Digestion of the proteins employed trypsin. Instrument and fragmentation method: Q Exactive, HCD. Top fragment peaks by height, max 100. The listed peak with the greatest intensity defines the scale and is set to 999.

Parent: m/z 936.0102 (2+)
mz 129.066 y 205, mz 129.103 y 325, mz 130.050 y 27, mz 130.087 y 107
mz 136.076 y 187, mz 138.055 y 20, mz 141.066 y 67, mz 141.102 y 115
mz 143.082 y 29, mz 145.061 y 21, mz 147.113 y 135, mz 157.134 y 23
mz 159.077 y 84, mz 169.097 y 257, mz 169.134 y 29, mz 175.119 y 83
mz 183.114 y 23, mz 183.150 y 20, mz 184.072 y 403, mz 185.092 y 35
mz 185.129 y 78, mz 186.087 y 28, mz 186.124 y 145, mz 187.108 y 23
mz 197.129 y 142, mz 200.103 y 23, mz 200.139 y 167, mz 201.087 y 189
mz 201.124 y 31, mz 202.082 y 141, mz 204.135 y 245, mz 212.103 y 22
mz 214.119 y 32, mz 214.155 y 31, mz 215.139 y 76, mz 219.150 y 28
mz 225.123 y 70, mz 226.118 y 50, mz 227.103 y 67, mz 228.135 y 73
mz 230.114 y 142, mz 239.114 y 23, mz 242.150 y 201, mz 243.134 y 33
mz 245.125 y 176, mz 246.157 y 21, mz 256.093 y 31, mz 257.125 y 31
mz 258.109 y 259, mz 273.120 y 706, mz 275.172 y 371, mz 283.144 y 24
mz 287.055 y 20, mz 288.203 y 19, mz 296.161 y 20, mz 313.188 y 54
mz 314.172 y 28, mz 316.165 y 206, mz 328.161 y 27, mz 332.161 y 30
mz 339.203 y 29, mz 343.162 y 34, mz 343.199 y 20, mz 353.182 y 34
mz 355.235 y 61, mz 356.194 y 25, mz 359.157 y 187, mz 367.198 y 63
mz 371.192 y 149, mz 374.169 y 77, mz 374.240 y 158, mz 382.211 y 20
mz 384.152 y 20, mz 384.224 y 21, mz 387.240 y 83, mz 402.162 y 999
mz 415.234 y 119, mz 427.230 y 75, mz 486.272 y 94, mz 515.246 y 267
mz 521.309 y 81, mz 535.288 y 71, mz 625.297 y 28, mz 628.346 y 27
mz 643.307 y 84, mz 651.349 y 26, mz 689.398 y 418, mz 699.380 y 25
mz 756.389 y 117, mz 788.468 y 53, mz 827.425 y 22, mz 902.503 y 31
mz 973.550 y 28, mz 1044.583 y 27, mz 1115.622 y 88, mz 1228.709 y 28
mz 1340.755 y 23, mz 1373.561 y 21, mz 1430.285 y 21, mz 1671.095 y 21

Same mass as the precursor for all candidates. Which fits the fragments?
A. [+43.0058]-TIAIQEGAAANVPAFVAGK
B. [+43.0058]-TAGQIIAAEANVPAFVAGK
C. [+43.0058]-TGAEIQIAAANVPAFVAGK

C, i.e. [+43.0058]-TGAEIQIAAANVPAFVAGK. b and y ions that find a matching peak: 16 for A, 11 for B and 20 for C.

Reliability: very likely
Assigned peaks:
- internal GA, 129.066
- y_1-H2O+, 129.103
- y_1-NH3+, 130.087
- internal PA-CO, 141.102
- internal AA, 143.082
- b_1+, 145.061
- y_1+, 147.113
- internal IA-CO, 157.134
- internal PA, 169.097
- internal VP-CO, 169.134
- b_2-H2O+, 184.072
- internal IA, 185.129
- internal AN, 186.087
- y_2-H2O+, 186.124
- y_2-NH3+, 187.108
- internal VP, 197.129
- internal AE, 201.087
- b_2+, 202.082
- y_2+, 204.135
- internal NV, 214.119
- internal IQ-CO, 214.155
- internal EI-CO, 215.139
- internal EI-H2O, 225.123
- internal VAG, 228.135
- internal IQ, 242.150
- internal EI, 243.134
- a_3+, 245.125
- internal AAN, 257.125
- internal GAE, 258.109
- b_3+, 273.120
- y_3+, 275.172
- internal AEI-H2O, 296.161
- internal QIA, 313.188
- internal AEI, 314.172
- internal PAF, 316.165
- internal AAAN, 328.161
- internal EIQ-H2O, 353.182
- internal IQI, 355.235
- internal AANV, 356.194
- internal EIQ, 371.192
- a_4+, 374.169
- y_4+, 374.240
- internal ANVP, 382.211
- b_4-H2O+, 384.152
- internal QIAA, 384.224
- b_4+, 402.162
- internal VPAF, 415.234
- internal PAFVA, 486.272
- b_5+, 515.246
- y_5+, 521.309
- b_6-H2O+, 625.297
- b_6+, 643.307
- y_7+, 689.398
- b_7+, 756.389
- y_8+, 788.468
- b_8+, 827.425
- y_9+, 902.503
- y_10+, 973.550
- y_11+, 1044.583
- y_12+, 1115.622
- y_13+, 1228.709